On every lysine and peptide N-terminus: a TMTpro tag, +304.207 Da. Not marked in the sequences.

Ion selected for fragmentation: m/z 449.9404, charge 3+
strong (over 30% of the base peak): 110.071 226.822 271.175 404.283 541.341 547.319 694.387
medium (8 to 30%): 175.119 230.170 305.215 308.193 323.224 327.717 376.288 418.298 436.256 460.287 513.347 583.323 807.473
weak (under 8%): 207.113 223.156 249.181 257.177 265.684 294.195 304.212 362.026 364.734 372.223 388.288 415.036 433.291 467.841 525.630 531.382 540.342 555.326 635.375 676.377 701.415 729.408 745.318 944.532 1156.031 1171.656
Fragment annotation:
mz,ion
175.119,y1
460.287,y4
547.319,y5
694.387,y6
807.473,y7
944.532,y8
404.283,b1
541.341,b2
271.175,b2 2+
327.717,b3 2+
372.223,y3-NH3
676.377,y6-H2O
376.288,a1
513.347,a2
110.071,imm. H
305.215,cleaved tag
Proposed sequence: VHLFSATLR, 99%
Modified residues: only the fixed ones
Precursor error: -0.1 ppm
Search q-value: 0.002
Residues the ladder does not order: A6-L8

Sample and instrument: Cleavage enzyme: trypsin. The peptides were measured on Orbitrap Fusion Lumos.